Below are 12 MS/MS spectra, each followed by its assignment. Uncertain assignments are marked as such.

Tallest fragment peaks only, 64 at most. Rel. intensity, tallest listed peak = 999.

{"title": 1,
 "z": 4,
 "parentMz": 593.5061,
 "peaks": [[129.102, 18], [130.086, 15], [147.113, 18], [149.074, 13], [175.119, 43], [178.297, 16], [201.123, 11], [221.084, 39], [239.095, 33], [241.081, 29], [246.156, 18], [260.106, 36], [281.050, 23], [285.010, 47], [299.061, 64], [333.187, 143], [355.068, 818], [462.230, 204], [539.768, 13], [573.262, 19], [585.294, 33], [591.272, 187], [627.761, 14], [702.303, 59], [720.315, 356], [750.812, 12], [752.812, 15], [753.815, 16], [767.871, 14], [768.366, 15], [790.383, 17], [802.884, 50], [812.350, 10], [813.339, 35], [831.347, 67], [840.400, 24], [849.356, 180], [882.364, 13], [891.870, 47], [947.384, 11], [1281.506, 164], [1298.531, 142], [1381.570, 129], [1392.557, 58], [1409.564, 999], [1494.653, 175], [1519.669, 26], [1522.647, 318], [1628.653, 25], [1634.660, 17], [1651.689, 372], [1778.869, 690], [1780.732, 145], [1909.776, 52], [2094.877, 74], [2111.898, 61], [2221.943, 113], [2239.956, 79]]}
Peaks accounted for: 175.119: y1 +R | 246.156: y2 +A | 333.187: y3 +S | 462.230: y4 +E | 591.272: y5 +E | 720.315: y6 +E | 849.356: y7 +E | 1628.653: y13 | 2111.898: y17 | 2239.956: y18 +Q | 260.106: b2 +MQ | 1281.506: b10 | 1409.564: b11 +Q | 1522.647: b12 +L | 1651.689: b13 +E | 1780.732: b14 +E | 1909.776: b15 +E | 573.262: y5-H2O | 702.303: y6-H2O | 831.347: y7-H2O | 2094.877: y17-NH3 | 2221.943: y18-H2O | 1634.660: b13-NH3 | 1381.570: a11 | 1494.653: a12
Assignment: MQQNIQELEEQLEEEESAR + a calcium ion in place of two protons (+37.947 Da) (site open)
P(correct): 90%
Species: Homo sapiens

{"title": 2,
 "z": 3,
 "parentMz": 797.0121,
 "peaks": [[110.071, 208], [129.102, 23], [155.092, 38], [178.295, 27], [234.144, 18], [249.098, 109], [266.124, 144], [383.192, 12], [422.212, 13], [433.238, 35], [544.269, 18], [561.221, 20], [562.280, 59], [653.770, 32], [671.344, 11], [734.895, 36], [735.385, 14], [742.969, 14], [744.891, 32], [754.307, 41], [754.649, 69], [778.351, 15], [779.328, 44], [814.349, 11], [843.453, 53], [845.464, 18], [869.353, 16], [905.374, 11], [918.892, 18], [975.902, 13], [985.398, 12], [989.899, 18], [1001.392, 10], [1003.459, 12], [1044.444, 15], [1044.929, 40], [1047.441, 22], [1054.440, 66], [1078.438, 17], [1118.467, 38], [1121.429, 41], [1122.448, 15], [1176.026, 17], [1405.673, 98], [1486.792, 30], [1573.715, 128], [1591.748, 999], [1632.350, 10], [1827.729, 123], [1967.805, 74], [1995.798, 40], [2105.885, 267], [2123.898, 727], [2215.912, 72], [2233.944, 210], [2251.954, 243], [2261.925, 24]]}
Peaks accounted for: 234.144: y2 +SK | 433.238: y4 +AQ | 562.280: y5 +E | 1121.429: y10 | 561.221: y10++ | 869.353: y16++ | 918.892: y17++ +V | 1967.805: y18 +M | 2123.898: y20 +GV | 2251.954: y21 +Q | 266.124: b2 +HQ | 422.212: b4 +GV | 1827.729: b17 | 1078.438: b20++ +EAQ | 129.102: y1-H2O | 544.269: y5-H2O | 975.902: y18-NH3++ | 2105.885: y20-H2O | 2233.944: y21-H2O | 249.098: b2-NH3 | 905.374: b17-H2O++ | 110.071: Imm-H
Assignment: HQGVMVGMGQKDSYVGDEAQSK with a calcium ion in place of two protons (+37.947 Da) (unlocalised)
P(correct): 40%

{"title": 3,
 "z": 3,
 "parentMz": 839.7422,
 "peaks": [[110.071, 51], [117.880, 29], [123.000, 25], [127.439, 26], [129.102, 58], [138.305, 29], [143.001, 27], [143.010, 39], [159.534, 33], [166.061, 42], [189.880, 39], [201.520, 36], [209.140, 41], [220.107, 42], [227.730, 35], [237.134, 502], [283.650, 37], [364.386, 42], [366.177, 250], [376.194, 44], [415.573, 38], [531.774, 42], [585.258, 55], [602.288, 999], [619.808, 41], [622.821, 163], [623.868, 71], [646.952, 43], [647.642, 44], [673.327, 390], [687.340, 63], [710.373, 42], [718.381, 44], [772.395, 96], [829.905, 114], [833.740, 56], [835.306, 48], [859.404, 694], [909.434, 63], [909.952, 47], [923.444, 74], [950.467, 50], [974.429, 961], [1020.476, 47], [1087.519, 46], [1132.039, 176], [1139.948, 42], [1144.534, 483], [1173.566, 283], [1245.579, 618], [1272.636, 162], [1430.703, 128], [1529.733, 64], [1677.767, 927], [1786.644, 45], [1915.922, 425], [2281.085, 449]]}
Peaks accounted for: 376.194: y3 +SNR | 602.288: y5 +PE | 673.327: y6 +A | 859.404: y7 +W | 974.429: y8 +D | 1087.519: y9 +I | 1144.534: y10 +G | 1245.579: y11 +T | 1529.733: y14 +GQV | 2281.085: y20 | 237.134: b2 +VH | 366.177: b3 +E | 1173.566: b10 | 1272.636: b11 +V | 687.340: b12++ +T | 1430.703: b13 +G | 772.395: b14++ +I | 829.905: b15++ +D | 1915.922: b17 +WA | 585.258: y5-NH3 | 1132.039: y20-H2O++ | 718.381: b6-H2O | 209.140: a2 | 833.740: p-H2O+++ | 110.071: Imm-H
Assignment: VHELKEHN[Deamidated]GQVTGIDWAPESNR
P(correct): 90%
Theoretical neutral mass: 2516.2044 Da
Species: Homo sapiens

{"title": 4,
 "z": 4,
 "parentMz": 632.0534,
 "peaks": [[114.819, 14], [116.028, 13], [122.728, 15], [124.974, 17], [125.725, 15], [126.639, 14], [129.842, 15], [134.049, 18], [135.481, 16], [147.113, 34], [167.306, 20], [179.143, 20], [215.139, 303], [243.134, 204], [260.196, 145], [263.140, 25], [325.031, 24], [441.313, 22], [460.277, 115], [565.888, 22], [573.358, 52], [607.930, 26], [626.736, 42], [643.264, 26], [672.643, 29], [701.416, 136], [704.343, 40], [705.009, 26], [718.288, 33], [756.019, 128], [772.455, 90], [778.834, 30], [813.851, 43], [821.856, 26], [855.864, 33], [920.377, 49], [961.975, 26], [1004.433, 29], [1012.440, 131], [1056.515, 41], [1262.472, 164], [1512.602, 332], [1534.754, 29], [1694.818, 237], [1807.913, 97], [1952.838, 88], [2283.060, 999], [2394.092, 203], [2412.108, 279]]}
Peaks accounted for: 147.113: y1 +K | 260.196: y2 +L | 460.277: y4 +AE | 573.358: y5 +I | 701.416: y6 +Q | 772.455: y7 +A | 1694.818: y15 | 1807.913: y16 +L | 961.975: y17++ +D | 2283.060: y21 | 2412.108: y22 +E | 243.134: b2 +LE | 718.288: b7 | 1512.602: b14 | 1952.838: b18 | 2394.092: y22-H2O | 215.139: a2
Assignment: LEGDSTDLSDQIAELQAQIAELK + a calcium ion in place of two protons (+37.947 Da) (site open)
P(correct): 90%
Species: Homo sapiens

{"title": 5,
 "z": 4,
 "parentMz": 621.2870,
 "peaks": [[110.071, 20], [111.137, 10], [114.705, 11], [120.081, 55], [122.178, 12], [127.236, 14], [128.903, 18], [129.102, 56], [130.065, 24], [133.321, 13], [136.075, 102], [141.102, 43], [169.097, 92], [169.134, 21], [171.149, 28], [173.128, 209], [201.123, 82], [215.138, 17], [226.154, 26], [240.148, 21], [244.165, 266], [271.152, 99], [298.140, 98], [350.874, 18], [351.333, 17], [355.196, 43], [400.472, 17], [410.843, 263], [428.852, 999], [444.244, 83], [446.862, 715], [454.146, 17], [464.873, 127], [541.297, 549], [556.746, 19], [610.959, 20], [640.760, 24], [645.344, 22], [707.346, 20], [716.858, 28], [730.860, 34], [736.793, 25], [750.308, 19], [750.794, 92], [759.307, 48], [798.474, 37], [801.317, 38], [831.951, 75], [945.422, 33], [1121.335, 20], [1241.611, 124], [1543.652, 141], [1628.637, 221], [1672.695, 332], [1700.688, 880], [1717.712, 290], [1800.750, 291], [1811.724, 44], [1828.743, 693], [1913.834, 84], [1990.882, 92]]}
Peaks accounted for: 244.165: y2 +PK | 444.244: y4 +AE | 541.297: y5 +P | 271.152: y5++ | 1990.882: y16 | 201.123: b2 +TV | 1700.688: b13 | 1828.743: b14 +Q | 129.102: y1-H2O | 226.154: y2-H2O | 355.196: y3-H2O | 1811.724: b14-NH3 | 173.128: a2 | 1672.695: a13 | 1800.750: a14 | 298.140: int(PAE) | 136.075: Imm-Y
Assignment: TVYQYQYTNWSVEQLPAEPK with a calcium ion in place of two protons (+37.947 Da) (unlocalised)
P(correct): 40%

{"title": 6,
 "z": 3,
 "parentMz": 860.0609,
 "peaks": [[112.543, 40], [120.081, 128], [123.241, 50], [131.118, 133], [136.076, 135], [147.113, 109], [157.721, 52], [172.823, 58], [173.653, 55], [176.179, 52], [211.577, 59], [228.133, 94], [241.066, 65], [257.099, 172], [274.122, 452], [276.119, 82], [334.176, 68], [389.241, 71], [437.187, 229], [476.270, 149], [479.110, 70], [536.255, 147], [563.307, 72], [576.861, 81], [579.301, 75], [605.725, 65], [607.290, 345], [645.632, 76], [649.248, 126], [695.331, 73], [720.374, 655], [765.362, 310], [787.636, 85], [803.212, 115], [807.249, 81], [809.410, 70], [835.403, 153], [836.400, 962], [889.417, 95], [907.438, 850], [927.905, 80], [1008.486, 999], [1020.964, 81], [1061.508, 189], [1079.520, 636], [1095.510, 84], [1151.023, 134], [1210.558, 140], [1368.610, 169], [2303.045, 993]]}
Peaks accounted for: 147.113: y1 +K | 389.241: y3 +LE | 476.270: y4 +S | 563.307: y5 +S | 765.362: y7 +S[Formyl]S | 836.400: y8 +A | 907.438: y9 +A | 1008.486: y10 +T | 1079.520: y11 +A | 1210.558: y12 +M | 274.122: b2 +LC[Carbamidomethyl] | 437.187: b3 +Y | 536.255: b4 +V | 607.290: b5 +A | 720.374: b6 +L | 835.403: b7 +D | 1368.610: b11 | 2303.045: b21 | 889.417: y9-H2O | 1061.508: y11-H2O | 334.176: int(YVA) | 120.081: Imm-F | 136.076: Imm-Y
Assignment: LC[Carbamidomethyl]YVALDFEQEMATAAS[Formyl]SSSLEK
P(correct): 45%
Alternatives: LC[Carbamidomethyl]YVALDFEQEMATAASS[Formyl]SSLEK [40%]
Localization is not certain.

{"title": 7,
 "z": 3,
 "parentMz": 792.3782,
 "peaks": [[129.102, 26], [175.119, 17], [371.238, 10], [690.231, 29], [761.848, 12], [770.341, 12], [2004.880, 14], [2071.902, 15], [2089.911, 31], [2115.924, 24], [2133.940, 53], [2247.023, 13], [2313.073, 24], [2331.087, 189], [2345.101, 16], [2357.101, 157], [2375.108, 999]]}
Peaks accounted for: 175.119: y1 +R | 371.238: y3 +PV | 2133.940: y20 | 2247.023: y21 +I | 2004.880: b19 | 2115.924: y20-H2O | 2375.108: p
Assignment: KISSEAWPPVGTPPSSESEPVR with a calcium ion in place of two protons (+37.947 Da); the site is not settled
P(correct): 40%

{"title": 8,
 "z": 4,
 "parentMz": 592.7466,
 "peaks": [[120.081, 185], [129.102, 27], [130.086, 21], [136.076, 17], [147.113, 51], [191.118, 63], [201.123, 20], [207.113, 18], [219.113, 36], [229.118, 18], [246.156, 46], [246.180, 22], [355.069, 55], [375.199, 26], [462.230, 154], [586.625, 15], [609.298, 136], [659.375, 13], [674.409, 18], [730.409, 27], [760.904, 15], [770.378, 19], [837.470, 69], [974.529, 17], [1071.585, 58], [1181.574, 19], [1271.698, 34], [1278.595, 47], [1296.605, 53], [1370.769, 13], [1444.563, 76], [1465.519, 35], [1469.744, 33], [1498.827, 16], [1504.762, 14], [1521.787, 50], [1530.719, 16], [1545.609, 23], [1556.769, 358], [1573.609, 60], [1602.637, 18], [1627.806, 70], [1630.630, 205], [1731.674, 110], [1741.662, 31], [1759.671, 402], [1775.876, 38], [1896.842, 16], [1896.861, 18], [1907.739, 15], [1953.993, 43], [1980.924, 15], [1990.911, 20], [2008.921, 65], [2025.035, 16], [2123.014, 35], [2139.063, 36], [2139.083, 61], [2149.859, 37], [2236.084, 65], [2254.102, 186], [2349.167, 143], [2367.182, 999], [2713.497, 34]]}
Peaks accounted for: 246.156: y2 +AR | 375.199: y3 +E | 462.230: y4 +S | 609.298: y5 +F | 1465.519: y13 | 2149.859: y18 | 219.113: b2 +AF | 1444.563: b12 | 1573.609: b13 +E | 1630.630: b14 +G | 1759.671: b15 +E | 1741.662: b15-H2O | 191.118: a2 | 1545.609: a13 | 1602.637: a14 | 1731.674: a15 | 120.081: Imm-F | 136.076: Imm-Y
Assignment: AFVHWYVGEGMEEGEFSEAR plus a calcium ion in place of two protons (+37.947 Da), site not determined
P(correct): 40%

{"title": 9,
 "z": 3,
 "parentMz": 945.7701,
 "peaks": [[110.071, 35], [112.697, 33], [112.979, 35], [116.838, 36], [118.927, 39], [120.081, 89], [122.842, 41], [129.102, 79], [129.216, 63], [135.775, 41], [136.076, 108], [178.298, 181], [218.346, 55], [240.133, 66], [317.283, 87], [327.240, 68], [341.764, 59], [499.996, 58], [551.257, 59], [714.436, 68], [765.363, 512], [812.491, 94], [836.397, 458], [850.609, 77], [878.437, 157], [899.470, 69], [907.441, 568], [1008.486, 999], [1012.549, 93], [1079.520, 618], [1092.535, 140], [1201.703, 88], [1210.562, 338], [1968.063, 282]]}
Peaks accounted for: 765.363: y7 | 836.397: y8 +A | 907.441: y9 +A | 1008.486: y10 +T | 1079.520: y11 +A | 1210.562: y12 +M | 1092.535: b9 | 129.102: y1-H2O | 240.133: b2-H2O | 120.081: Imm-F | 136.076: Imm-Y
Assignment: EKLC[Carbamidomethyl]YVALDFEQEMATAASSS[Formyl]SLEK
P(correct): 10%
Alternatives: EKLC[Carbamidomethyl]YVALDFEQEMATAASSSS[Formyl]LEK [10%]; EKLC[Carbamidomethyl]YVALDFEQEMATAAS[Formyl]SSSLEK [10%]; EKLC[Carbamidomethyl]YVALDFEQEMATAASS[Formyl]SSLEK [10%]
Localization is not certain.

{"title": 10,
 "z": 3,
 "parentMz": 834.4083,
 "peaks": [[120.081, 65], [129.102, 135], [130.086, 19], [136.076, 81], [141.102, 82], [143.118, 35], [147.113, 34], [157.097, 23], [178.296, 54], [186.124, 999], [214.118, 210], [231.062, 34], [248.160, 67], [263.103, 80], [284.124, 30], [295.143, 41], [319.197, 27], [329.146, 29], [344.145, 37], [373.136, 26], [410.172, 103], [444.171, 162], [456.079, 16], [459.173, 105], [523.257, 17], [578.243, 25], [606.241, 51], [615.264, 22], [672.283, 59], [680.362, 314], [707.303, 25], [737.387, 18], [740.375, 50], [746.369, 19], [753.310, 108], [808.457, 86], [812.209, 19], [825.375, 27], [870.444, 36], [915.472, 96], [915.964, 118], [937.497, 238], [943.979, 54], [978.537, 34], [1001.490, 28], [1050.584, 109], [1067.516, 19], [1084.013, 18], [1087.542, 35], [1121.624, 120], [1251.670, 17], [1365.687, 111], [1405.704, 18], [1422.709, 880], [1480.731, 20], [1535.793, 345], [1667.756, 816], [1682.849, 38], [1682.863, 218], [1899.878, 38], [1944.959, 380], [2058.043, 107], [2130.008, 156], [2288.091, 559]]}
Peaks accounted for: 147.113: y1 +K | 248.160: y2 +T | 319.197: y3 +A | 680.362: y6 +PTY | 808.457: y7 +K | 937.497: y8 +E | 1050.584: y9 +I | 1121.624: y10 +A | 1365.687: y12 +DE | 1422.709: y13 +G | 1535.793: y14 +I | 1682.863: y15 +F | 915.472: y16++ +F | 1944.959: y17 +D | 2058.043: y18 +L | 2288.091: y20 +DD | 214.118: b2 +[Carbamidomethyl]-GV | 329.146: b3 +D | 444.171: b4 +D | 672.283: b6 +LD | 129.102: y1-H2O | 130.086: y1-NH3 | 186.124: a2 | 231.062: int(DD) | 263.103: int(DF) | 295.143: int(FF) | 344.145: int(DDL) | 373.136: int(GDEA) | 410.172: int(DFF) | 459.173: int(DDLD) | 523.257: int(LDFF) | 120.081: Imm-F | 136.076: Imm-Y
Assignment: [Carbamidomethyl]-GVDDLDFFIGDEAIEKPTYATK
P(correct): 65%

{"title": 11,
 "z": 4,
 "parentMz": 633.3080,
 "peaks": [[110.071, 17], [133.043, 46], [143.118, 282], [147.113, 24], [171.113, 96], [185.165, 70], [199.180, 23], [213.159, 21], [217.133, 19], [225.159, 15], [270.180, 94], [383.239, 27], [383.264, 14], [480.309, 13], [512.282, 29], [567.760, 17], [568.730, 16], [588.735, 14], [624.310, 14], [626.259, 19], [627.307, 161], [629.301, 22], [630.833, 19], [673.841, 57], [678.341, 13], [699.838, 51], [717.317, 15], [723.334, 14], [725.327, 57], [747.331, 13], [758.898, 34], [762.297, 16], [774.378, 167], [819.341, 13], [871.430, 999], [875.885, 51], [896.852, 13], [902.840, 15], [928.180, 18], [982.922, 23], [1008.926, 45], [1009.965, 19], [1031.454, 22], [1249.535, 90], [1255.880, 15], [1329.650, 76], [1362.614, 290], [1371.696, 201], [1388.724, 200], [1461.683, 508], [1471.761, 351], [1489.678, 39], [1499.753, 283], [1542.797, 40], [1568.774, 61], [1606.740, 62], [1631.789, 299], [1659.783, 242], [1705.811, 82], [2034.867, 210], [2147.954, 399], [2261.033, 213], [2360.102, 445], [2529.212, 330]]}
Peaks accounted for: none made
Assignment: no reliable match

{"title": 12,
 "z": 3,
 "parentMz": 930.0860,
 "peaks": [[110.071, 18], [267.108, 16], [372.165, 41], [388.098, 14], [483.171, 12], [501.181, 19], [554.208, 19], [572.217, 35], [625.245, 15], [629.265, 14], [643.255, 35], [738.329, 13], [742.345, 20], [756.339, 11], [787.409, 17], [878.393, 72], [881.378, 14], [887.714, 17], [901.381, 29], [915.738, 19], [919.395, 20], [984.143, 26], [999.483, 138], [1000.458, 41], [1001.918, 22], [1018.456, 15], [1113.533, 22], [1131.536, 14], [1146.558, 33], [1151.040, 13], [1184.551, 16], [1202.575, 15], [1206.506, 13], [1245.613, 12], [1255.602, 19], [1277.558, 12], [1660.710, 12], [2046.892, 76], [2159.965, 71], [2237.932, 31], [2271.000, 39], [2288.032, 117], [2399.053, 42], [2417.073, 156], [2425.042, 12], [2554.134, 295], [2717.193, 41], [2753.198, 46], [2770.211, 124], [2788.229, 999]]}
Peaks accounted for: 787.409: y7 | 1660.710: y14 | 2046.892: y18 | 2159.965: y19 +L | 2288.032: y20 +Q | 2417.073: y21 +E | 2554.134: y22 +H | 1277.558: y22++ | 2717.193: y23 +Y | 372.165: b3 +AYH | 629.265: b5 +EQ | 742.345: b6 +L | 999.483: b9 +SVA | 1206.506: b21++ | 2271.000: y20-NH3 | 2399.053: y21-H2O | 2788.229: p | 110.071: Imm-H
Assignment: AYHEQLSVAEITNAC[Carbamidomethyl]FEPANQMVK and a calcium ion in place of two protons (+37.947 Da), position not fixed by the fragments
P(correct): 40%

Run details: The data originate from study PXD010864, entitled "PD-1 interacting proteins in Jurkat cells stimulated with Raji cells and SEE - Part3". Sample origin: Homo sapiens. Affinity purification-mass spectrometry of Twin-Strep-tagged PD-1 expressed in Jurkat T cells to define the PD-1 interactome after contact with Raji B cells, with or without PD-L1 and the superantigen SEE. Cells were lysed before or 2 and 5 min after contact, with untagged PD-1 Jurkat cells as specificity controls, in three biological replicates. The runs here are peak lists from data-dependent runs used for spectral library building. Peptides were generated by digestion with trypsin. Run on Orbitrap Fusion Lumos. Charge deconvolution was applied to those fragments whose charge was readable.